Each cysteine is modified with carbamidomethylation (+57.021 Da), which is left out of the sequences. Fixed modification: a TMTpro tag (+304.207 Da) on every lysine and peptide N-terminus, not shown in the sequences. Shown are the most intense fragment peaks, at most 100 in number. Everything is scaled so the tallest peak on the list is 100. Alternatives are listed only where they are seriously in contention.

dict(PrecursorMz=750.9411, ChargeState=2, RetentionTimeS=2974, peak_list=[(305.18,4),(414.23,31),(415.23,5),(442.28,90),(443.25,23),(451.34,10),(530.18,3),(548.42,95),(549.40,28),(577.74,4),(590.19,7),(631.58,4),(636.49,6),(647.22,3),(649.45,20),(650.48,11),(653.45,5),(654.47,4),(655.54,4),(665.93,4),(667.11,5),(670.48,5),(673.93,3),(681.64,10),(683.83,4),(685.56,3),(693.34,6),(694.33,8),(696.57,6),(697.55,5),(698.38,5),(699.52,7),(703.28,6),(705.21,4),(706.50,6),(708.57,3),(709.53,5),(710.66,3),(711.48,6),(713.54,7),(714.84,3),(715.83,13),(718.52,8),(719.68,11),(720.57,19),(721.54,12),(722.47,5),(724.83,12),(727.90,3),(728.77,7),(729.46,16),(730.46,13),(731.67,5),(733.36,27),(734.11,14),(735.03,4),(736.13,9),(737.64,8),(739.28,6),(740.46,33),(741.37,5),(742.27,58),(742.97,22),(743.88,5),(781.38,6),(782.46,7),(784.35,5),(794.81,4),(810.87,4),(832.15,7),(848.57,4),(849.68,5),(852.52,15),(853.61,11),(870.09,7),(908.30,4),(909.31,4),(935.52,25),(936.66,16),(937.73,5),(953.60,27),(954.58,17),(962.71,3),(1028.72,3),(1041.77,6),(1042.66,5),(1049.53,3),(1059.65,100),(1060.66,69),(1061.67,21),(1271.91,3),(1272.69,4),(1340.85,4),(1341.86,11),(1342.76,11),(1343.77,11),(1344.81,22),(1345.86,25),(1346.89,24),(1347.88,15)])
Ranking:
* HPNQATPK 0.99
Protein's organism: Homo sapiens | Residues whose order the peaks leave open: P2-N3
Assigned peaks: y1 = 451.34, y2 = 548.42, y3 = 649.45, y4 = 720.57, y5 = 848.57, y7 = 1059.65, b1 = 442.28, b3 = 653.45, b4 = 781.38, b5 = 852.52, b6 = 953.60, b3-NH3 = 636.49, b6-H2O = 935.52, a1 = 414.23, precursor-H2O++ = 742.27, b1 13C = 443.25, y2 13C = 549.40, y4 13C = 721.54, b6-H2O 13C = 936.66, b6 13C = 954.58, y7 13C = 1060.66

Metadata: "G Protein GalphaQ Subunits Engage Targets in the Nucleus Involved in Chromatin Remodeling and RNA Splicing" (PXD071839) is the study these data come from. Organism: Homo sapiens. For digestion, trypsin was used. Tandem mass spectra were obtained on Orbitrap Fusion by means of CID fragmentation. Fragments were measured at unit resolution, so match them within 0.5 m/z.